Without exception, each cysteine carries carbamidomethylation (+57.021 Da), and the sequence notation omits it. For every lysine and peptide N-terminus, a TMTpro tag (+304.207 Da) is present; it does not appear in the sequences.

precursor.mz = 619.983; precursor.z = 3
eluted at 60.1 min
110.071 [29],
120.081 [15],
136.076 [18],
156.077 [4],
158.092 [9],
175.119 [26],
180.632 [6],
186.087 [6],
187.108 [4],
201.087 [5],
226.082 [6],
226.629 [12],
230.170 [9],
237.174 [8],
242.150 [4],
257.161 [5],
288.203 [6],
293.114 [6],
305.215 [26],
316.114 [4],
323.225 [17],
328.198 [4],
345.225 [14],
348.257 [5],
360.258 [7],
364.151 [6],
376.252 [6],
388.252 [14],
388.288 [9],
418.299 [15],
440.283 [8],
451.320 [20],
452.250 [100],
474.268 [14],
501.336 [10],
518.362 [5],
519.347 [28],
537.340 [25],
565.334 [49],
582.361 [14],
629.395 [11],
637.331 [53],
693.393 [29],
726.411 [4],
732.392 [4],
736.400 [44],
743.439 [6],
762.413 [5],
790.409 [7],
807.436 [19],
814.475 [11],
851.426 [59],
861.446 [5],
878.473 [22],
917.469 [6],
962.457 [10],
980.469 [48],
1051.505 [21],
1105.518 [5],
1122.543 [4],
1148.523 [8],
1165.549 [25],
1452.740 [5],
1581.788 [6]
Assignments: 175.119 is y1 +R, 345.225 is y3 +AV, 474.268 is y4 +E, 637.331 is y5 +Y, 736.400 is y6 +V, 851.426 is y7 +D, 980.469 is y8 +E, 1051.505 is y9 +A, 1165.549 is y10 +N, 452.250 is b1 +M(ox), 565.334 is b2 +I, 693.393 is b3 +Q, 807.436 is b4 +N, 878.473 is b5 +A, 1122.543 is b7 +ED, 158.092 is y1-NH3, 257.161 is y2-NH3, 328.198 is y3-NH3, 962.457 is y8-H2O, 1148.523 is y10-NH3, 501.336 is b2-CH4SO, 629.395 is b3-CH4SO, 743.439 is b4-CH4SO, 790.409 is b4-NH3, 814.475 is b5-CH4SO, 861.446 is b5-NH3, 1105.518 is b7-NH3, 537.340 is a2, 186.087 is int. NA, 201.087 is int. AE, 242.150 is int. IQ, 293.114 is int. YE, 316.114 is int. AED, 364.151 is int. YEA, 136.076 is immonium Y, 305.215 is intact tag
Rank 1: M(ox)IQNAEDVYEAVR
How sure: secure
Could also be: n/a
Modified residues: oxidation on M1; Formula: C73[13C]7H129N19[15N]2O27S; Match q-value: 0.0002; Protein match: Serine protease HTRA2, mitochondrial (Htra2, F7FLZ6); Neutral mass: 1856.927 Da; Order taken from the database: A11-V12

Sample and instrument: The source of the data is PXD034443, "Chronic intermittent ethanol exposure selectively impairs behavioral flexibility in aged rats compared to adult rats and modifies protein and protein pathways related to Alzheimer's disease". Species of origin: Rattus norvegicus. Recorded for this sample: material: hippocampus; time: young adult (8 weeks old at start); tmt mix: ethanol gavage and water gavage rats; fraction: 13. The proteins had been digested by trypsin. Data acquired on Q Exactive HF.